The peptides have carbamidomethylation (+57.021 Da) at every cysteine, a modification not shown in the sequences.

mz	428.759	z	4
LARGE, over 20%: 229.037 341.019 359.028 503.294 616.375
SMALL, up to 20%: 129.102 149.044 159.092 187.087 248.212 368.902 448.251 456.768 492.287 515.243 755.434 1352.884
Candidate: KRIALTDNALIARSLG (0.90)
Molecular formula: C74H134N24O22
Share of listed intensity explained: 38%
Cleavages seen: 4 of 15
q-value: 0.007
Protein match: Large ribosomal subunit protein uL30 (RPL7, P18124)
Taxon: Homo sapiens
Order taken from the database: K1-N8, A12-G16
Identified fragments: 503.294 is y5; 616.375 is y6 +I; 456.768 is b8²⁺; 492.287 is b9²⁺ +A; 448.251 is b8-NH3²⁺

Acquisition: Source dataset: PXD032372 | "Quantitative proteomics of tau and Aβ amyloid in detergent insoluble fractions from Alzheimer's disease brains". The sample was sourced from Homo sapiens. Conditions of this sample: material: frontal cortex; clinical group: Alzheimer's disease. The digesting enzyme was Lys-N. Instrument: Orbitrap Eclipse, HCD.